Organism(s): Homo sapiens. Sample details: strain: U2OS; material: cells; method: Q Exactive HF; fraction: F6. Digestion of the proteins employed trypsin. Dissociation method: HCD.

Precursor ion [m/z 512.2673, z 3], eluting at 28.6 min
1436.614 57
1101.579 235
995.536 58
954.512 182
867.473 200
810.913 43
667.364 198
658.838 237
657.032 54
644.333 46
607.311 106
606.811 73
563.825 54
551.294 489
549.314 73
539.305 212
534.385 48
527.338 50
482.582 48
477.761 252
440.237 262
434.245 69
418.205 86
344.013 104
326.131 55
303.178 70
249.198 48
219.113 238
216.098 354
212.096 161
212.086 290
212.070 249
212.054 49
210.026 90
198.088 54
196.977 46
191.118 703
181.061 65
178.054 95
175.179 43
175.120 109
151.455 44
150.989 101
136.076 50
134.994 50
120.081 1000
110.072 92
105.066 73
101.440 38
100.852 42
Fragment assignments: [(175.120, "y1"), (303.178, "y2"), (440.237, "y3"), (539.305, "y4"), (667.364, "y5"), (867.473, "y7"), (434.245, "y7++"), (954.512, "y8"), (477.761, "y8++"), (1101.579, "y9"), (551.294, "y9++"), (658.838, "y11++"), (219.113, "b2"), (606.811, "y10-NH3++"), (191.118, "a2"), (198.088, "SQ-H2O internal"), (216.098, "SQ internal"), (110.072, "imm(H)"), (120.081, "imm(F)"), (607.311, "y10-NH3++ 13C")]
ID: AFSQFSSLQVHQR [confident]
Precursor mass error: +7.3 ppm | Intensity explained: 69% | From protein: Zinc finger protein 45 (ZNF45, Q02386) | Protein's organism: Homo sapiens | Measured neutral mass: 1533.780 Da | Stretches of unproven order: A1-F2, S3-Q4, S7-L8